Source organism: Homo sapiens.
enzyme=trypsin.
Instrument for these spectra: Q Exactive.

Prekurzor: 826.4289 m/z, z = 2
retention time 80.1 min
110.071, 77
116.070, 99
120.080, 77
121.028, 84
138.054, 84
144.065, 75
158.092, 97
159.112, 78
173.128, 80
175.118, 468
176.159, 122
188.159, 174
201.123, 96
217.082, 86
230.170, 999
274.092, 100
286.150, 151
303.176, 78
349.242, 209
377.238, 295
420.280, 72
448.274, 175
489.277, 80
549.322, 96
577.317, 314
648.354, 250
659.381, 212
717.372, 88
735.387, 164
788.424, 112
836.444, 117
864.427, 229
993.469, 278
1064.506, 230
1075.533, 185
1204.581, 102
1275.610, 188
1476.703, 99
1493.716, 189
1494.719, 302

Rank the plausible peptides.
(tmt)-FAEASEEAVSVQR
Est. probability: 0.99

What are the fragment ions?
| m/z | ion |
|---|---|
| 175.118 | y1 |
| 303.176 | y2 |
| 489.277 | y4 |
| 659.381 | y6 |
| 788.424 | y7 |
| 1075.533 | y10 |
| 1204.581 | y11 |
| 1275.610 | y12 |
| 377.238 | b1 |
| 448.274 | b2 |
| 577.317 | b3 |
| 648.354 | b4 |
| 735.387 | b5 |
| 864.427 | b6 |
| 993.469 | b7 |
| 1064.506 | b8 |
| 158.092 | y1-NH3 |
| 286.150 | y2-NH3 |
| 717.372 | b5-H2O |
| 349.242 | a1 |
| 420.280 | a2 |
| 549.322 | a3 |
| 217.082 | internal SE |
| 120.080 | imm. F |
| 230.170 | intact tag |

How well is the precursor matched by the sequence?
Calculated m/z: 826.4281; error: +1.0 ppm.

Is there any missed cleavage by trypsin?
No site was missed.

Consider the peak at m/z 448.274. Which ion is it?
The identity of the m/z 448.274 peak is b2: the first 2 residues (FA), charge 1+.